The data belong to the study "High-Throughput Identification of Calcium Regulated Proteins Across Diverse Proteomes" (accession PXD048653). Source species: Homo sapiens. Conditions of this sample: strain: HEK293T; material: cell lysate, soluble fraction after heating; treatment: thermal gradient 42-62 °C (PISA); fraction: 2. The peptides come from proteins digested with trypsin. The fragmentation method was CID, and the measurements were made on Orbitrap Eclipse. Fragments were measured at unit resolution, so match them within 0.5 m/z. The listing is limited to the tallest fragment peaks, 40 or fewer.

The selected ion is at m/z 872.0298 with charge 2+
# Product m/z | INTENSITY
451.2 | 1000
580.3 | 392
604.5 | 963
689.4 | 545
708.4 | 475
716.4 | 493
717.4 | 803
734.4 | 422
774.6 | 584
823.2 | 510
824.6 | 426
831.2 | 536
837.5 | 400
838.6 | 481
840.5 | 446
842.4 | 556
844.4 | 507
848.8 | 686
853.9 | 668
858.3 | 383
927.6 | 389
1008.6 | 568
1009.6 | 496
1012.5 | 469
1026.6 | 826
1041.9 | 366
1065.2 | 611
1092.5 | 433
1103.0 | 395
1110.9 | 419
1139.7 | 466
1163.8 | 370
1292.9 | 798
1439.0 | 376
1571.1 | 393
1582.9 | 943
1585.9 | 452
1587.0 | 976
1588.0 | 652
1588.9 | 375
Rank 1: (+304.21)-SVLIGEFLEK(+304.21), high, 99%
Elemental formula: C69[13C]14H137N13[15N]4O22
Precursor error: -1.4 ppm
Backbone bonds with an ion: 6 of 9
Organism: Homo sapiens
Order not fixed by the main ion series: S1-L3, F7-L8
Ion assignments:
m/z 451.2: y1
m/z 604.5: b3
m/z 1026.6: y6
m/z 717.4: b4
m/z 1292.9: b9
m/z 774.6: b5
m/z 1139.7: y7
m/z 840.5: y4
m/z 580.3: y2
m/z 1163.8: b8